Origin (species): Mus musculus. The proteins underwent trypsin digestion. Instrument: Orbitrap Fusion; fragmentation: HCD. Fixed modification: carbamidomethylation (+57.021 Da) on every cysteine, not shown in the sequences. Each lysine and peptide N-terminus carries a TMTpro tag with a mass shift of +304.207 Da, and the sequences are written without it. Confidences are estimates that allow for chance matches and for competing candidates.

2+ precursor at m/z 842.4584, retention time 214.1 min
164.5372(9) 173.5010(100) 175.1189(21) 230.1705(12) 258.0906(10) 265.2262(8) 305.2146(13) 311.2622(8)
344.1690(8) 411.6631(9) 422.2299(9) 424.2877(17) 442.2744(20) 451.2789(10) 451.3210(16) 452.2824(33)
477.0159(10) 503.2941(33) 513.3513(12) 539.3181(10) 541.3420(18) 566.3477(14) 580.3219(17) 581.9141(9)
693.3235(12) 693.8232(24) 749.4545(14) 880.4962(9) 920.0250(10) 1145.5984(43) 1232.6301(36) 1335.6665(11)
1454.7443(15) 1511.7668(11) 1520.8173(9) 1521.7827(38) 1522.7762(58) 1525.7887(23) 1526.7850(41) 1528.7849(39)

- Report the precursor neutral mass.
  Subtract 1.00728 from the m/z and multiply the result by 2: 1682.902 Da.

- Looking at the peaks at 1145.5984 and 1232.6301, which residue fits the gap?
  The two peaks differ by 87.0317; this matches serine (S), residue mass 87.0320.

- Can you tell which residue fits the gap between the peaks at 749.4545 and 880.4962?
  Here the gap is 131.0417, a match for methionine (M) with its residue mass of 131.0405.

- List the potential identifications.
  FSPLMTAEGLGTR, 0.99

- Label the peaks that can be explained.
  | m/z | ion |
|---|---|
| 175.1189 | y1 |
| 305.2146 | cleaved tag |
| 424.2877 | a1 |
| 452.2824 | b1 |
| 503.2941 | y5 |
| 539.3181 | b2 |
| 749.4545 | b4 |
| 880.4962 | b5 |
| 1145.5984 | y11 |
| 1232.6301 | y12 |

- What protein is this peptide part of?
  Pyridoxal-dependent decarboxylase domain-containing protein 1 (Pdxdc1, Q99K01), residues 459 to 471.